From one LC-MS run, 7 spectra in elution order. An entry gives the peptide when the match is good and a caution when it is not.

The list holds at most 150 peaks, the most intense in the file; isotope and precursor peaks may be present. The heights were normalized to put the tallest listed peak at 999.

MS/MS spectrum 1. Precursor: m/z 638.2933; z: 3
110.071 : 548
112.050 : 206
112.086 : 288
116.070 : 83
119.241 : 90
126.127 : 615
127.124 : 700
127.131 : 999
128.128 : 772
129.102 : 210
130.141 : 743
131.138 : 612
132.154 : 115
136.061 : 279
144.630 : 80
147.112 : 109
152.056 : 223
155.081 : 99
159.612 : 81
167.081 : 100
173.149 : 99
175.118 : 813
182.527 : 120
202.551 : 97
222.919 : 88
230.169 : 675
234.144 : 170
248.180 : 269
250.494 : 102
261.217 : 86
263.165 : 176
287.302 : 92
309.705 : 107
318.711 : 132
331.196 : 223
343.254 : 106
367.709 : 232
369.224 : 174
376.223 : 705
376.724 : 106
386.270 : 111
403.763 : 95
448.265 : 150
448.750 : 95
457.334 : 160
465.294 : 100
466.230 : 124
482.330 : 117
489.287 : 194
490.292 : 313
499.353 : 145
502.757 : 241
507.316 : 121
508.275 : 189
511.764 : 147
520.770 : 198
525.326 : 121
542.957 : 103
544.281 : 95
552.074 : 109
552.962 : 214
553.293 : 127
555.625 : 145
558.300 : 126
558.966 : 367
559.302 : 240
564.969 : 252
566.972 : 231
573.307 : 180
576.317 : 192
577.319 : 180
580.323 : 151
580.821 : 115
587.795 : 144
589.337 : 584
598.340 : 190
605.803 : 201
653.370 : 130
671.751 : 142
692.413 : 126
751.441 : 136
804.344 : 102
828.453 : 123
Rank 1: [TMT6plex]-IRHDSS[Phospho]DTS[Phospho]PPRR, 0.40; [TMT6plex]-IRHDSSDT[Phospho]S[Phospho]PPRR, 0.25; [TMT6plex]-IRHDS[Phospho]SDTS[Phospho]PPRR, 0.25
Protein's organism: Homo sapiens; Observed mass: 1911.858 Da
Explained peaks for the leading candidate: 110.071 = imm. H, 112.086 = imm. R-NH3, 126.127 = tag reporter, 127.124 = tag reporter, 127.131 = tag reporter, 128.128 = tag reporter, 130.141 = tag reporter, 131.138 = tag reporter, 175.118 = y1, 230.169 = intact tag, 263.165 = y4²⁺, 309.705 = b3-H2O²⁺, 318.711 = b3²⁺, 343.254 = b1, 367.709 = b4-NH3²⁺, 376.223 = b4²⁺, 376.724 = b4²⁺ isotope, 482.330 = b2-NH3, 499.353 = b2, 507.316 = y4-H2O, 511.764 = b7-H3PO4²⁺, 525.326 = y4, 751.441 = b4

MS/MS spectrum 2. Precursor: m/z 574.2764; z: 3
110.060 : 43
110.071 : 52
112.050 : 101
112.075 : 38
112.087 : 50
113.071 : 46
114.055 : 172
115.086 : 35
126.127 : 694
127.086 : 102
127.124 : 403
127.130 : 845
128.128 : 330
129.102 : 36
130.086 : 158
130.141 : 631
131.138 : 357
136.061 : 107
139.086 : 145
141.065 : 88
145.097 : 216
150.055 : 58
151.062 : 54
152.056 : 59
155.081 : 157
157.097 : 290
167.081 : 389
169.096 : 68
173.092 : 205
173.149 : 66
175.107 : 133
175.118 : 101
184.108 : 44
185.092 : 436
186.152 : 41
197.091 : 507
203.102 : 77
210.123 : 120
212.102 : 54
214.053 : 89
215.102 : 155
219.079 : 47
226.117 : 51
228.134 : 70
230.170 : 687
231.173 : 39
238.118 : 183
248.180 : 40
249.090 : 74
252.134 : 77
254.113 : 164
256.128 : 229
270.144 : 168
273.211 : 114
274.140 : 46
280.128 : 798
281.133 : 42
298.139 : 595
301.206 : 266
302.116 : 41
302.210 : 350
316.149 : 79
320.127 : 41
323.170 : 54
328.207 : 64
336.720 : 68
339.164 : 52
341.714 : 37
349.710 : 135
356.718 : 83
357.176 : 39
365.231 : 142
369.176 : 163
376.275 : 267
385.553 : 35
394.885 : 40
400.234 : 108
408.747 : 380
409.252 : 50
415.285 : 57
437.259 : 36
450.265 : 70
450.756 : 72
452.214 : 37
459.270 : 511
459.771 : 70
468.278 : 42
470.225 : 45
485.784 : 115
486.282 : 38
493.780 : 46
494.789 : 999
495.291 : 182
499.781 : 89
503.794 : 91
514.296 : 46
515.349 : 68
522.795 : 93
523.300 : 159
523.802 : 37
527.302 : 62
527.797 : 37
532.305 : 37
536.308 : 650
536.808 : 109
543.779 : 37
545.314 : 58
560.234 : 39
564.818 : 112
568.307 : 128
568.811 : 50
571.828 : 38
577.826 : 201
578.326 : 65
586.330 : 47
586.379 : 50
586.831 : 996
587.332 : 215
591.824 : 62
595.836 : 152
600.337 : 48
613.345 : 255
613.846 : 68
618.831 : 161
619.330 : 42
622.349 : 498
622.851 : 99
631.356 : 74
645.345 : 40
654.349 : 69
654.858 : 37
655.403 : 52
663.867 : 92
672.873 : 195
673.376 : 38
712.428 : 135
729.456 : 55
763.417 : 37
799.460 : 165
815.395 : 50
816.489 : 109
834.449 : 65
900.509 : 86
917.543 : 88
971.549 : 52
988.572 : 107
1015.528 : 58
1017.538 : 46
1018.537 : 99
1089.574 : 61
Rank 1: [Acetyl]-ATTATM[Oxidation]ATSGS[Phospho]ARK[TMT6plex], 0.99
Cleavages seen: 6 of 13; Protein's organism: Homo sapiens; Observed mass: 1719.807 Da; Order not fixed by the main ion series: A4-M6, A7-S11, A12-R13
Explained peaks: 112.087 = imm. R-NH3, 114.055 = b1, 126.127 = tag reporter, 127.124 = tag reporter, 127.130 = tag reporter, 128.128 = tag reporter, 130.141 = tag reporter, 131.138 = tag reporter, 197.091 = b2-H2O, 215.102 = b2, 230.170 = intact tag, 231.173 = intact tag isotope, 256.128 = internal-TTA-H2O, 274.140 = internal-TTA, 298.139 = b3-H2O, 302.116 = internal-ATM[Oxidation]-H2O, 302.210 = y3²⁺, 316.149 = b3, 320.127 = internal-ATM[Oxidation], 336.720 = y4-H3PO4²⁺, 365.231 = y5-H3PO4²⁺, 369.176 = b4-H2O, 376.275 = y1, 408.747 = y6-H3PO4²⁺, 409.252 = y6-H3PO4²⁺ isotope, 459.270 = y7-H3PO4²⁺, 459.771 = y7-H3PO4²⁺ isotope, 470.225 = b5-H2O, 494.789 = y8-H3PO4²⁺, 495.291 = y8-H3PO4²⁺ isotope, 515.349 = y2-NH3, 543.779 = y8²⁺, 568.307 = y9-H3PO4²⁺, 568.811 = y9-H3PO4²⁺ isotope, 618.831 = y10-H3PO4²⁺, 619.330 = y10-H3PO4²⁺ isotope, 654.349 = y11-H3PO4²⁺, 729.456 = y5-H3PO4, 816.489 = y6-H3PO4, 917.543 = y7-H3PO4, 988.572 = y8-H3PO4

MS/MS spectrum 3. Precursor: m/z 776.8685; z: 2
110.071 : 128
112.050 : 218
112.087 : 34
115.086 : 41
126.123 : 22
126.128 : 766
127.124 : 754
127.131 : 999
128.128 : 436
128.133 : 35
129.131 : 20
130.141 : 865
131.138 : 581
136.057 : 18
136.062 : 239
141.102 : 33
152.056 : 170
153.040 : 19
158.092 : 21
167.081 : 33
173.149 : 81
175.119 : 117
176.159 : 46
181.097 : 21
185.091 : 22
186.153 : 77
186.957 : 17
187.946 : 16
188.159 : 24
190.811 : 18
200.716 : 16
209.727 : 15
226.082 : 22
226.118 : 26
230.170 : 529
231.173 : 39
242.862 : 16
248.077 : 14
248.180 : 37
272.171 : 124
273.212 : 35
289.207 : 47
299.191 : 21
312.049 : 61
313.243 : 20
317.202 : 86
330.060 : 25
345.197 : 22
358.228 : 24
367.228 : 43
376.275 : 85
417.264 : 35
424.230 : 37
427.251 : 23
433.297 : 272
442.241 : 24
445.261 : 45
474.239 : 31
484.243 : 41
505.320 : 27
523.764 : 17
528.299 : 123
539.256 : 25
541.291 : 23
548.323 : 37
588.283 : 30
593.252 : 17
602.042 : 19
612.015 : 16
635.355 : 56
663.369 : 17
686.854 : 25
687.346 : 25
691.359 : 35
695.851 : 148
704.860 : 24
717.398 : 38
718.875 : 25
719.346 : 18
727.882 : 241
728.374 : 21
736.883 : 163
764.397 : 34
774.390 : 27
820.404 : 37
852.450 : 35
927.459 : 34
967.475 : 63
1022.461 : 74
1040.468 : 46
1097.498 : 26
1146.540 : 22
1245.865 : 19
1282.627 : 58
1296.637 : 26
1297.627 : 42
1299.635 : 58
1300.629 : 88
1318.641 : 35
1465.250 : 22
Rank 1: [TMT6plex]-SQT[Phospho]YESDGK[TMT6plex], 0.99
Cleavages seen: 8 of 8; Protein's organism: Homo sapiens; Observed mass: 1551.722 Da; Order not fixed by the main ion series: none
Explained peaks: 126.123 = tag reporter, 126.128 = tag reporter, 127.124 = tag reporter, 127.131 = tag reporter, 128.128 = tag reporter, 128.133 = tag reporter, 129.131 = tag reporter, 130.141 = tag reporter, 131.138 = tag reporter, 230.170 = intact tag, 231.173 = intact tag isotope, 289.207 = a1, 317.202 = b1, 376.275 = y1, 417.264 = a2, 427.251 = b2-H2O, 433.297 = y2, 445.261 = b2, 528.299 = b3-H3PO4, 548.323 = y3, 635.355 = y4, 691.359 = b4-H3PO4, 727.882 = precursor-H3PO4²⁺, 764.397 = y5, 820.404 = b5-H3PO4, 927.459 = y6, 1022.461 = b7-H3PO4

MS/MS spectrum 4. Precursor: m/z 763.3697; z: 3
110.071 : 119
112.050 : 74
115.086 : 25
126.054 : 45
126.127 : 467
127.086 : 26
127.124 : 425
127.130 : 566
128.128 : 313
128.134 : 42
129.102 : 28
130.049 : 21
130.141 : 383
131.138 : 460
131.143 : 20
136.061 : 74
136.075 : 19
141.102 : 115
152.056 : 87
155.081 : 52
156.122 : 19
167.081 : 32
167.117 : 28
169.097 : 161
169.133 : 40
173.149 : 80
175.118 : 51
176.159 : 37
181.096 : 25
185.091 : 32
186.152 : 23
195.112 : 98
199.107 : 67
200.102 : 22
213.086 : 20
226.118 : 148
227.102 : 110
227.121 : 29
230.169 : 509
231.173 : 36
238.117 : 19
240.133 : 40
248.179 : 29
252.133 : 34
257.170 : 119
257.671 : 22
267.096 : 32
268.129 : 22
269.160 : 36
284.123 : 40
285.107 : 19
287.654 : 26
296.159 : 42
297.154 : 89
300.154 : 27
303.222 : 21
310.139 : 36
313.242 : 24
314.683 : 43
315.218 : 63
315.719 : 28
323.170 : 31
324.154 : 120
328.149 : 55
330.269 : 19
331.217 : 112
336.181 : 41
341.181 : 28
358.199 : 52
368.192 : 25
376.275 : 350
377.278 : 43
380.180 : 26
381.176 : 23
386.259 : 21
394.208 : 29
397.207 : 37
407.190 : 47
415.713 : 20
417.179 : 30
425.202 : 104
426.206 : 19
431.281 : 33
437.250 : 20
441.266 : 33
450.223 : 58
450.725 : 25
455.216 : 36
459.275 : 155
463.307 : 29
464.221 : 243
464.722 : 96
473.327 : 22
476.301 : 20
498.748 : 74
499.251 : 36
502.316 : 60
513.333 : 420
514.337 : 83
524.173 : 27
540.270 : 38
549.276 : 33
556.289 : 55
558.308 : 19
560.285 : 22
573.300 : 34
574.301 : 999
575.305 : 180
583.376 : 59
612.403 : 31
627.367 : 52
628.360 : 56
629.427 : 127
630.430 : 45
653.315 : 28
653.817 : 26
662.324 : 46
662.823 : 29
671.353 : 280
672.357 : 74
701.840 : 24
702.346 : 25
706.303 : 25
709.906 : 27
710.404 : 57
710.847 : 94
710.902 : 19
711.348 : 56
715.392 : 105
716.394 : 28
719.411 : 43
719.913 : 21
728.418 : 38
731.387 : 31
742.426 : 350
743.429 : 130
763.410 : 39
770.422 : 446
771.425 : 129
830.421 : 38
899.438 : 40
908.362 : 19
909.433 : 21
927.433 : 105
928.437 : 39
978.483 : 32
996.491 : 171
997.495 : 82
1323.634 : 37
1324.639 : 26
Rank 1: [TMT6plex]-TQDPVPPETPS[Phospho]DSDHK[TMT6plex], 0.99
Cleavages seen: 10 of 15; Protein's organism: Homo sapiens; Observed mass: 2287.087 Da; Order not fixed by the main ion series: P6-S11
Explained peaks: 110.071 = imm. H, 126.127 = tag reporter, 127.124 = tag reporter, 127.130 = tag reporter, 128.128 = tag reporter, 128.134 = tag reporter, 130.141 = tag reporter, 131.138 = tag reporter, 131.143 = tag reporter, 167.117 = internal-PP-CO, 181.096 = internal-TP-H2O, 185.091 = internal-DP-CO, 195.112 = internal-PP, 199.107 = internal-TP, 213.086 = internal-DP, 227.102 = internal-PE, 230.169 = intact tag, 231.173 = intact tag isotope, 257.170 = y2²⁺, 257.671 = y2²⁺ isotope, 303.222 = a1, 310.139 = internal-PET-H2O, 314.683 = y3²⁺, 324.154 = internal-PPE, 328.149 = internal-PET, 331.217 = b1, 358.199 = y4²⁺, 376.275 = y1, 377.278 = y1 isotope, 415.713 = y5²⁺, 425.202 = internal-PPET, 426.206 = internal-PPET isotope, 431.281 = a2, 441.266 = b2-H2O, 450.223 = y6-H3PO4²⁺, 450.725 = y6-H3PO4²⁺ isotope, 459.275 = b2, 498.748 = y7-H3PO4²⁺, 499.251 = y7-H3PO4²⁺ isotope, 513.333 = y2, 514.337 = y2 isotope, 549.276 = y8-H3PO4²⁺, 556.289 = b3-H2O, 574.301 = b3, 575.305 = b3 isotope, 628.360 = y3, 662.324 = y10-H3PO4²⁺, 662.823 = y10-H3PO4²⁺ isotope, 671.353 = b4, 672.357 = b4 isotope, 710.847 = y11-H3PO4²⁺, 711.348 = y11-H3PO4²⁺ isotope, 715.392 = y4, 716.394 = y4 isotope, 742.426 = a5, 743.429 = a5 isotope, 770.422 = b5, 771.425 = b5 isotope, 830.421 = y5, 899.438 = y6-H3PO4, 996.491 = y7-H3PO4, 997.495 = y7-H3PO4 isotope, 1323.634 = y10-H3PO4, 1324.639 = y10-H3PO4 isotope

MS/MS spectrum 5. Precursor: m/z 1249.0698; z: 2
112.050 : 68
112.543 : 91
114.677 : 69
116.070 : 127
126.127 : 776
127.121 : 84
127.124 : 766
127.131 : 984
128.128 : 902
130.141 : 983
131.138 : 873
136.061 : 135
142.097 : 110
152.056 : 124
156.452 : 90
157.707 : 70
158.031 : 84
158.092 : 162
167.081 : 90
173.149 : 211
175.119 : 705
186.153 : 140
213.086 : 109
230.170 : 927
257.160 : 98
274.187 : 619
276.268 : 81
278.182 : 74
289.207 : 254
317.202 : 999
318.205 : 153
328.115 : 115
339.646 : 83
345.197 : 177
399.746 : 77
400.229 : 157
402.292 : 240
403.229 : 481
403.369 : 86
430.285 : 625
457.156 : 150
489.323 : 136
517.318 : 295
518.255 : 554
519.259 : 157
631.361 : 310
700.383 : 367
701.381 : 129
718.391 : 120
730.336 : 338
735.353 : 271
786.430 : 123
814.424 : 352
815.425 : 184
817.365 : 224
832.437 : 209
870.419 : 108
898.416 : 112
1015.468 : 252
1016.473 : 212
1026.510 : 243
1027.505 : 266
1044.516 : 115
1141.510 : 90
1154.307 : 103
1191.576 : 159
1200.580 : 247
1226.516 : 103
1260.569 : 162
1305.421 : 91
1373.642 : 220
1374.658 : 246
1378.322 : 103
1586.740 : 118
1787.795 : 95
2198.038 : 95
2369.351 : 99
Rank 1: [TMT6plex]-SLSNSNPDISGT[Phospho]PTSPDDEVR, 0.50; [TMT6plex]-SLSNSNPDIS[Phospho]GTPTSPDDEVR, 0.40
Protein's organism: Homo sapiens; Observed mass: 2496.125 Da
Explained peaks for the leading candidate: 126.127 = tag reporter, 127.121 = tag reporter, 127.124 = tag reporter, 127.131 = tag reporter, 128.128 = tag reporter, 130.141 = tag reporter, 131.138 = tag reporter, 158.092 = y1-NH3, 175.119 = y1, 213.086 = internal-PD, 230.170 = intact tag, 257.160 = y2-NH3, 274.187 = y2, 289.207 = a1, 317.202 = b1, 318.205 = b1 isotope, 328.115 = internal-PDD, 402.292 = a2, 403.229 = y3, 430.285 = b2, 457.156 = internal-PDDE, 489.323 = a3, 517.318 = b3, 518.255 = y4, 519.259 = y4 isotope, 631.361 = b4, 700.383 = b5-H2O, 701.381 = b5-H2O isotope, 718.391 = b5, 730.336 = y6, 814.424 = b6-H2O, 815.425 = b6-H2O isotope, 817.365 = y7, 832.437 = b6, 1015.468 = y9, 1016.473 = y9 isotope, 1026.510 = b8-H2O, 1027.505 = b8-H2O isotope, 1044.516 = b8

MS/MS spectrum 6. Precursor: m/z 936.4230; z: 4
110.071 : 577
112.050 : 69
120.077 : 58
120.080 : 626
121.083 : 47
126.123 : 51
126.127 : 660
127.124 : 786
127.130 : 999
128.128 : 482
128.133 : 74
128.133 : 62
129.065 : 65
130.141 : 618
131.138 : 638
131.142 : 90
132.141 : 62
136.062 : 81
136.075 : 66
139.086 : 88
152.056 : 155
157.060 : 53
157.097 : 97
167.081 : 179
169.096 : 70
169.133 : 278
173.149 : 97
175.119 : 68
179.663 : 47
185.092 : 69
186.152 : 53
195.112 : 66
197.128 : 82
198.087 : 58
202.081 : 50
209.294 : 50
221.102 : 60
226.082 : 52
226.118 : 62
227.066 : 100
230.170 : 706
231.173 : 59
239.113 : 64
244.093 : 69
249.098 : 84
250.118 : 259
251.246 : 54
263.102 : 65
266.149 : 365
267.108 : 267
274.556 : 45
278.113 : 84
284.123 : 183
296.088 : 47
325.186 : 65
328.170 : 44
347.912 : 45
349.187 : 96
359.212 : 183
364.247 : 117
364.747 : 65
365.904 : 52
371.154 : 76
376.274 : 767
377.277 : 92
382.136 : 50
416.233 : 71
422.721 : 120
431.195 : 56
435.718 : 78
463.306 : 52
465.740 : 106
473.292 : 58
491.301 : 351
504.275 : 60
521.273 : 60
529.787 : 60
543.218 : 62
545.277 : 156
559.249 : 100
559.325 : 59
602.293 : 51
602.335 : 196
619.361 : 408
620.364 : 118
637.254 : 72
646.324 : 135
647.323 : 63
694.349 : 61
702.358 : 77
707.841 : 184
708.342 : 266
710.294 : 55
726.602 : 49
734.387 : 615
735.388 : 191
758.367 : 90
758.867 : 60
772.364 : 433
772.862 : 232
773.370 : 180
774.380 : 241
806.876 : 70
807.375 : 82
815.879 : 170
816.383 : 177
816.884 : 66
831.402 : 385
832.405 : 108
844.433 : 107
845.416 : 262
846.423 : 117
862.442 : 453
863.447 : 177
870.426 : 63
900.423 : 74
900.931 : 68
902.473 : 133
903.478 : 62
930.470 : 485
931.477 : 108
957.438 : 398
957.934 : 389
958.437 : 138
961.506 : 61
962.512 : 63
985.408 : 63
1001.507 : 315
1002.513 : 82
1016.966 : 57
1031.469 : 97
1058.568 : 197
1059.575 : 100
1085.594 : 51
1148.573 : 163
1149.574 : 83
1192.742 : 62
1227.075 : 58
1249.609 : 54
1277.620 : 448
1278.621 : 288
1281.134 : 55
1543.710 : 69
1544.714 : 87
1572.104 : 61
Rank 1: [TMT6plex]-EGETQGVAFEHESPADFQNSQS[Phospho]PVQDQDK[TMT6plex], 0.65; [TMT6plex]-EGETQGVAFEHESPADFQNS[Phospho]QSPVQDQDK[TMT6plex], 0.25
Protein's organism: Homo sapiens; Observed mass: 3741.663 Da
Explained peaks for the leading candidate: 110.071 = imm. H, 120.080 = imm. F, 121.083 = imm. F isotope, 126.123 = tag reporter, 126.127 = tag reporter, 127.124 = tag reporter, 127.130 = tag reporter, 128.128 = tag reporter, 128.133 = tag reporter, 128.133 = tag reporter, 130.141 = tag reporter, 131.138 = tag reporter, 131.142 = tag reporter, 132.141 = tag reporter isotope, 157.097 = internal-GV, 167.081 = internal-SP-H2O, 169.096 = internal-PA, 169.133 = internal-PV-CO, 185.092 = internal-SP, 197.128 = internal-PV, 202.081 = internal-NS, 230.170 = intact tag, 231.173 = intact tag isotope, 239.113 = internal-EH-CO, 244.093 = internal-QD, 249.098 = internal-EH-H2O, 263.102 = internal-DF, 267.108 = internal-EH, 284.123 = internal-PAD, 325.186 = internal-PVQ, 359.212 = b1, 371.154 = internal-SPAD, 376.274 = y1, 377.277 = y1 isotope, 416.233 = b2, 422.721 = y5-H2O²⁺, 473.292 = y2-H2O, 491.301 = y2, 521.273 = y7-NH3²⁺, 529.787 = y7²⁺, 543.218 = internal-FEHE, 545.277 = b3, 559.249 = internal-PADFQ, 602.335 = y3-NH3, 619.361 = y3, 620.364 = y3 isotope, 646.324 = b4, 647.323 = b4 isotope, 707.841 = b11²⁺, 708.342 = b11²⁺ isotope, 734.387 = y4, 735.388 = y4 isotope, 772.364 = b12²⁺, 772.862 = b12²⁺ isotope, 773.370 = b12²⁺ 2nd isotope, 774.380 = b5, 806.876 = b13-H2O²⁺, 807.375 = b13-H2O²⁺ isotope, 815.879 = b13²⁺, 816.383 = b13²⁺ isotope, 816.884 = b13²⁺ 2nd isotope, 831.402 = b6, 832.405 = b6 isotope, 844.433 = y5-H2O, 845.416 = y5-NH3, 846.423 = y5-NH3 isotope, 862.442 = y5, 863.447 = y5 isotope, 902.473 = a7, 903.478 = a7 isotope, 930.470 = b7, 931.477 = b7 isotope, 957.438 = b16²⁺, 957.934 = b16²⁺ isotope, 958.437 = b16²⁺ 2nd isotope, 961.506 = y6, 962.512 = y6 isotope, 1001.507 = b8, 1002.513 = b8 isotope, 1058.568 = y7, 1059.575 = y7 isotope, 1148.573 = b9, 1149.574 = b9 isotope, 1277.620 = b10, 1278.621 = b10 isotope, 1543.710 = b12, 1544.714 = b12 isotope

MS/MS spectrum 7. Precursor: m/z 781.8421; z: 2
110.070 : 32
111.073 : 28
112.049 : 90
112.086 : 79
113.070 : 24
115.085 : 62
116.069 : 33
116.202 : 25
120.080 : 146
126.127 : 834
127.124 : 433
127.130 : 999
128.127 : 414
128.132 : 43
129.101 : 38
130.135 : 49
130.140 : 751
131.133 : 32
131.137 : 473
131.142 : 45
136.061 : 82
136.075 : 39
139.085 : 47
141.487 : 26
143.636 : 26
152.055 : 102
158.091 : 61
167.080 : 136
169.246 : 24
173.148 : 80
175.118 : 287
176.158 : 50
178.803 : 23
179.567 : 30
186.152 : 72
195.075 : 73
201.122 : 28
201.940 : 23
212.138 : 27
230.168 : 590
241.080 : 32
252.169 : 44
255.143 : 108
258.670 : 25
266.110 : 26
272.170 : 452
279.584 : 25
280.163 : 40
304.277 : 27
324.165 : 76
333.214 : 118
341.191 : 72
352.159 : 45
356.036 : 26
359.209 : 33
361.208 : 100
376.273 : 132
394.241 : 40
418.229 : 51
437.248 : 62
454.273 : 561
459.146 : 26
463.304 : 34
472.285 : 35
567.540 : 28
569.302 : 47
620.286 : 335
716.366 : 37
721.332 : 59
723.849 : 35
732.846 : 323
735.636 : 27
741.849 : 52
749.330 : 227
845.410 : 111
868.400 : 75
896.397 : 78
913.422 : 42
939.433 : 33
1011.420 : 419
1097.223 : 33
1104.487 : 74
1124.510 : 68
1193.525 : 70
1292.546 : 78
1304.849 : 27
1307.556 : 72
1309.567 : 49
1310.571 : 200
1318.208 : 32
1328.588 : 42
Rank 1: [TMT6plex]-MGSDEFDIS[Phospho]PR, 0.99
Cleavages seen: 9 of 10; Protein's organism: Homo sapiens; Observed mass: 1561.670 Da; Order not fixed by the main ion series: S3-D4
Explained peaks: 112.086 = imm. R-NH3, 120.080 = imm. F, 126.127 = tag reporter, 127.124 = tag reporter, 127.130 = tag reporter, 128.127 = tag reporter, 128.132 = tag reporter, 130.135 = tag reporter, 130.140 = tag reporter, 131.133 = tag reporter, 131.137 = tag reporter, 131.142 = tag reporter, 158.091 = y1-NH3, 175.118 = y1, 230.168 = intact tag, 255.143 = y2-NH3, 272.170 = y2, 333.214 = a1, 341.191 = y3-H3PO4, 361.208 = b1, 418.229 = b2, 454.273 = y4-H3PO4, 569.302 = y5-H3PO4, 620.286 = b4, 716.366 = y6-H3PO4, 721.332 = a5, 732.846 = precursor-H3PO4²⁺, 749.330 = b5, 845.410 = y7-H3PO4, 868.400 = a6, 896.397 = b6, 1011.420 = b7, 1104.487 = y10-H3PO4, 1124.510 = b8, 1193.525 = b9-H3PO4

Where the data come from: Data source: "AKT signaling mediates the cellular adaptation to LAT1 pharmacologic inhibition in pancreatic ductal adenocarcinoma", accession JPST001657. Organism of origin: Homo sapiens. Proteins were cut into peptides with trypsin. The mass spectrometer was Q Exactive.